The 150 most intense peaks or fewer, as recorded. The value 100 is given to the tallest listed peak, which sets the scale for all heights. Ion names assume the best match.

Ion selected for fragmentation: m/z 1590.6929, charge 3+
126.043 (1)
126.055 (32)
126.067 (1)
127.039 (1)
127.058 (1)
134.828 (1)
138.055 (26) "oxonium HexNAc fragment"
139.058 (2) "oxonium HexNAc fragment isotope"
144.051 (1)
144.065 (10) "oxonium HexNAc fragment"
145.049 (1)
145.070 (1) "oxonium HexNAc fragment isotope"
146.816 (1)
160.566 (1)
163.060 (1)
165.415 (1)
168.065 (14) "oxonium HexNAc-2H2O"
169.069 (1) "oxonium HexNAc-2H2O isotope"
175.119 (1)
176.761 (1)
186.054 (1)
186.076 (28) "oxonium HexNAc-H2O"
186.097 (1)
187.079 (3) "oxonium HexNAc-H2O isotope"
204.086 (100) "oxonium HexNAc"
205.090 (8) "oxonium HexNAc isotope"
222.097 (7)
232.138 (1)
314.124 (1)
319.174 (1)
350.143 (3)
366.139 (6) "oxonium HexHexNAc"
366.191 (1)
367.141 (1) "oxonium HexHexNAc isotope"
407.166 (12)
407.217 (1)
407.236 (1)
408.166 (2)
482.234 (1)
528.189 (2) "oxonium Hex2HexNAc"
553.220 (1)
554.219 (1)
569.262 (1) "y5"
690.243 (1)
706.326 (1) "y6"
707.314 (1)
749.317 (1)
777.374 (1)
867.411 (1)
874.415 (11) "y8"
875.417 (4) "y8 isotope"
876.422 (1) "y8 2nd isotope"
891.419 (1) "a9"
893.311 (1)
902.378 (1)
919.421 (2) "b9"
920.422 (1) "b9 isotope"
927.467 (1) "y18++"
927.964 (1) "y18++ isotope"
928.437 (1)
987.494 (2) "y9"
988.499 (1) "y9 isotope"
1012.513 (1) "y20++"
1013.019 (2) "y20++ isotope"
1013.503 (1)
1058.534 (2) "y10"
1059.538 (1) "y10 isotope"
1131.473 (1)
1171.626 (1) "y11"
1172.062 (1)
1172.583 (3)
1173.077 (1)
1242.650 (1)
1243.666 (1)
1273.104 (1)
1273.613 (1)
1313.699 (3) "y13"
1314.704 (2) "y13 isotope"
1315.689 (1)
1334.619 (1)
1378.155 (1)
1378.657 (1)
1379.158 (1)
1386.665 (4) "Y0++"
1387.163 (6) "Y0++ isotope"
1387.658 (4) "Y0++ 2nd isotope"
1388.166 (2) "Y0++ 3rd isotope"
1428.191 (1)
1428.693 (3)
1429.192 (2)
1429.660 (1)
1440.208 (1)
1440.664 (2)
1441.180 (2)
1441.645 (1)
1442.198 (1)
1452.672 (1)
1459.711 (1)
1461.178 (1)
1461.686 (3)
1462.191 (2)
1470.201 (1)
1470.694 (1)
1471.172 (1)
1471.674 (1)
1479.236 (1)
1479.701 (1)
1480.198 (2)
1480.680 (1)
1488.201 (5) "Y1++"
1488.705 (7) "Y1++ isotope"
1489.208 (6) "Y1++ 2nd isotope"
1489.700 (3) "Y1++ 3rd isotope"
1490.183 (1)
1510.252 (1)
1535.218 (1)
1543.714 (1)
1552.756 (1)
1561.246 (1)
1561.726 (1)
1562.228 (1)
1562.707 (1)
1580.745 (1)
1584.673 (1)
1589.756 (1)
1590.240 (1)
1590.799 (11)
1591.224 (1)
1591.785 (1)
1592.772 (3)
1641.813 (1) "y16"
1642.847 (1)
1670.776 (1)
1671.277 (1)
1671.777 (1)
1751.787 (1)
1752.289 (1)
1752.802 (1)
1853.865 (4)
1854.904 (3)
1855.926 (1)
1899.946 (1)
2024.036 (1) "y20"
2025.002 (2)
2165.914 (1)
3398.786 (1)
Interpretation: NISDGFDGIPDNVDAALALPAHSYSGR carrying about 1997 Da of N-glycan of unsettled composition, taking the precursor as the M+1 isotope peak (confidence 0.90)

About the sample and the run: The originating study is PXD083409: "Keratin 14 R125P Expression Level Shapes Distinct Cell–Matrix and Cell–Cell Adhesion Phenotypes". Taxon: Homo sapiens. Proteolytic enzyme: trypsin. The instrument used was Q Exactive HF.